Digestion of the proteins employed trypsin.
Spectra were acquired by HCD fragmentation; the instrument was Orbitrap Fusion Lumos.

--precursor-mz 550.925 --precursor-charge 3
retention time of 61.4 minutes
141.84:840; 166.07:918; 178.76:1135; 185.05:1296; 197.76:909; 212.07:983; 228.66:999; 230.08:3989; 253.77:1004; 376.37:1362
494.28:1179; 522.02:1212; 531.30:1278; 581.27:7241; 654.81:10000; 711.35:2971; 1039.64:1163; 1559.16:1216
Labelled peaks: {"531.30": "y4", "581.27": "y10(2+)", "654.81": "y11(2+) +F", "711.35": "y12(2+) +I", "230.08": "b2 +DN", "212.07": "b2-H2O"}
Proposed sequence: DNIFGSIEEDAQ(+0.98)RR
Reliability: 0.85
Other contenders: none
Chemical formula: C68H107N21O27; Monoisotopic mass: 1649.7645 Da; Measured neutral mass: 1649.753 Da; Residues whose order the peaks leave open: D1-N2, G5-D10, A11-R14